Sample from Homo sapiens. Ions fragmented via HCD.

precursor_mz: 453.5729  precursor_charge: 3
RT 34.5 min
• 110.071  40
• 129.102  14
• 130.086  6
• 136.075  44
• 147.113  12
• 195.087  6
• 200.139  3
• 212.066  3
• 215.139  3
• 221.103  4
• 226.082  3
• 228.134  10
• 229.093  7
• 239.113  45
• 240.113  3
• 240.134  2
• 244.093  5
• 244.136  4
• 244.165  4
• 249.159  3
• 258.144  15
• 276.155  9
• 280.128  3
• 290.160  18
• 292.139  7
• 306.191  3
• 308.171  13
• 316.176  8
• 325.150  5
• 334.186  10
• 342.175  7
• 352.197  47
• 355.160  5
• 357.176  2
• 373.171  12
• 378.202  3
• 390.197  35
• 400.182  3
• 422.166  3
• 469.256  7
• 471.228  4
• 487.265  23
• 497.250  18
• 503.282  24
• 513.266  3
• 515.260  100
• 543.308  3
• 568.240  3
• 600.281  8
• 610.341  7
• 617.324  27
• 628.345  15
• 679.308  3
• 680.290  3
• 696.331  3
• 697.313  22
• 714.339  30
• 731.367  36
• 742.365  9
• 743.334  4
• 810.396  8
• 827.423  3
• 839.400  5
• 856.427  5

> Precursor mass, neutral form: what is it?
1357.697 Da, which is the difference m/z − 1.00728 multiplied by 3.

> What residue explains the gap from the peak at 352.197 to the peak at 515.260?
A difference of 163.063 is observed; it matches tyrosine (Y), residue mass 163.063.

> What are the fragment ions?
110.071 → imm H
129.102 → y1-18
130.086 → y1-17
136.075 → imm Y
147.113 → y1
200.139 → int. IN-28
215.139 → int. TI
221.103 → b2-18
226.082 → int. NE-18
228.134 → int. IN
229.093 → int. NN
239.113 → b2
244.093 → int. NE
258.144 → y2-18
276.155 → y2
334.186 → b3-18
342.175 → int. INN
352.197 → b3
357.176 → int. LNE
373.171 → y3-17
378.202 → int. TIY
390.197 → y3
487.265 → a4
497.250 → b4-18
503.282 → y4
515.260 → b4
617.324 → y5
628.345 → b5
714.339 → y6-17
731.367 → y6
827.423 → y7-17
839.400 → b7-17
856.427 → b7

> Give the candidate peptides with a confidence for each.
HTIYINNLNEK (99%)

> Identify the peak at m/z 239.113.
m/z: 239.113 | Ion: b2 | Description: the first 2 residues (HT), charge 1+

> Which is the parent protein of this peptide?
U1 small nuclear ribonucleoprotein A (SNRPA, P09012), residues 10 to 20.